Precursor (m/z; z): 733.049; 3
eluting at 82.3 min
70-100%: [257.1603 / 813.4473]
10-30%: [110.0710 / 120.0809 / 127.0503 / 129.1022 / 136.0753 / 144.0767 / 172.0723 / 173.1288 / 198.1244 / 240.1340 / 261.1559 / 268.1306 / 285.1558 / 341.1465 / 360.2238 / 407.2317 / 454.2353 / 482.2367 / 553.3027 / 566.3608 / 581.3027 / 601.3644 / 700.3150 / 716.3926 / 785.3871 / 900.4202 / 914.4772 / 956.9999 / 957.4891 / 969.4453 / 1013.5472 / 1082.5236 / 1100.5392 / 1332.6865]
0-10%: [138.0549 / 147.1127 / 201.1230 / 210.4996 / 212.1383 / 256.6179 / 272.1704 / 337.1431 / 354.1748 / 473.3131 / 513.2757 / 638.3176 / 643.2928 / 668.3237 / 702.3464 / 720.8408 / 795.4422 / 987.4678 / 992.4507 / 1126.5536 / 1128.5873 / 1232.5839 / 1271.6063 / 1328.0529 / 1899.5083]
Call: [Carbamidomethyl]-NLSLSGHVGFDSLPDQLVNK
Chance of being right: 0.85
Calculated mass: 2196.1175 Da
Matched intensity: 57%
Protein match: Septin-11 (Septin11, B3GNI6)
Species: Rattus norvegicus
Neutral mass: 2196.125 Da
Residues whose order the peaks leave open: S3-V8, G9-F10
Annotation: 110.0710 (imm. H), 120.0809 (imm. F), 129.1022 (y1-H2O), 144.0767 (a1), 147.1127 (y1), 172.0723 (b1), 173.1288 (int LS-CO), 201.1230 (int LS), 257.1603 (a2), 261.1559 (y2), 268.1306 (b2-NH3), 285.1558 (b2), 341.1465 (int PDQ), 354.1748 (b3-H2O), 360.2238 (y3), 407.2317 (y7++), 473.3131 (y4), 601.3644 (y5), 716.3926 (y6), 795.4422 (y7-H2O), 813.4473 (y7), 956.9999 (y18++), 1013.5472 (y9), 1128.5873 (y10), 1271.6063 (b12), 1332.6865 (y12)

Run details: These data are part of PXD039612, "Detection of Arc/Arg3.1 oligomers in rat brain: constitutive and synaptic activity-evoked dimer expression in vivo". The sample was prepared from Rattus norvegicus. Digestion: trypsin. Instrument: Orbitrap Exploris 480 (fragmentation by HCD).